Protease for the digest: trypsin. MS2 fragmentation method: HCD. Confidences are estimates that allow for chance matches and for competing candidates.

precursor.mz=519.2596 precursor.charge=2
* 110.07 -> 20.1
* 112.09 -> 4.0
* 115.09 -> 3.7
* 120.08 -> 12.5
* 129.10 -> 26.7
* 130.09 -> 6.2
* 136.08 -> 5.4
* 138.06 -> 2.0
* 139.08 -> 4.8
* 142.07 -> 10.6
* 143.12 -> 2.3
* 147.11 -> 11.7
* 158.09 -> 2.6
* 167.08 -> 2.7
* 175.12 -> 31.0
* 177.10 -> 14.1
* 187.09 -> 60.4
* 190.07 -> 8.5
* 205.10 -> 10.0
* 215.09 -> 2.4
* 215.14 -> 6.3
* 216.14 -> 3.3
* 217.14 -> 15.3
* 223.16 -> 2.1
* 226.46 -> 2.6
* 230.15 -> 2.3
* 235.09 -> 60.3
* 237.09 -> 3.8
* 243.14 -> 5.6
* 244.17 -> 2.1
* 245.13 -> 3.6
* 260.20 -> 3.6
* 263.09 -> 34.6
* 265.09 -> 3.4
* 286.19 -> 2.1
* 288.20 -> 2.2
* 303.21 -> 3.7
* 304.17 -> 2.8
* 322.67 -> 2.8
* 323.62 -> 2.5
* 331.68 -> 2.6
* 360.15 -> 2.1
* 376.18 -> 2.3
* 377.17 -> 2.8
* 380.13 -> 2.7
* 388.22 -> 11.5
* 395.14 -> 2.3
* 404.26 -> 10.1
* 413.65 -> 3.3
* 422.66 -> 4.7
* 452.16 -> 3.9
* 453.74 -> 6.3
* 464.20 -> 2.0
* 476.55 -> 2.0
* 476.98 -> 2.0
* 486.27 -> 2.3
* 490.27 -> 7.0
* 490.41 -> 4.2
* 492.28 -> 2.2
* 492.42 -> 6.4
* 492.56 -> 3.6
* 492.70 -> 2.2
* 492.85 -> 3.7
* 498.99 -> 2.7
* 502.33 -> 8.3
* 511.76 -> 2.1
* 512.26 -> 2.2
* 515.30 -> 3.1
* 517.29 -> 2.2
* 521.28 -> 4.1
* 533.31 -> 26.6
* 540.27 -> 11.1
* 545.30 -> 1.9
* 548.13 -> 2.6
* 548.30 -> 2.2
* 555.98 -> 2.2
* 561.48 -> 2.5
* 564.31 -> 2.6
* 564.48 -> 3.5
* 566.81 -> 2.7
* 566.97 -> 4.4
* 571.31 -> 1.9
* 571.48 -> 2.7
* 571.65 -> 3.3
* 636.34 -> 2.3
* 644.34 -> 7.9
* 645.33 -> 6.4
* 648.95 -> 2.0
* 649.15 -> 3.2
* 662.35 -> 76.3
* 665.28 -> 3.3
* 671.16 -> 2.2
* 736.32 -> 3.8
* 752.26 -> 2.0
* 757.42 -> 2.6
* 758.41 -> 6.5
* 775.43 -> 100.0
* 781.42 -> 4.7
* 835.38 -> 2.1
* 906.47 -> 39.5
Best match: MMIEETKR (confident, 99%)
Precursor mass error: +0.1 ppm; Measured neutral mass: 1036.505 Da; Order taken from the database: none
Assignments: 175.12 -> y1 | 303.21 -> y2 | 404.26 -> y3 | 533.31 -> y4 | 662.35 -> y5 | 331.68 -> y5^2 | 775.43 -> y6 | 388.22 -> y6^2 | 906.47 -> y7 | 453.74 -> y7^2 | 263.09 -> b2 | 376.18 -> b3 | 158.09 -> y1-NH3 | 286.19 -> y2-NH3 | 515.30 -> y4-H2O | 644.34 -> y5-H2O | 322.67 -> y5-H2O^2 | 757.42 -> y6-H2O | 758.41 -> y6-NH3 | 235.09 -> a2 | 215.14 -> internal IE-CO | 217.14 -> internal MI-CO | 230.15 -> internal TK | 243.14 -> internal IE | 245.13 -> internal MI | 112.09 -> Imm-R-NH3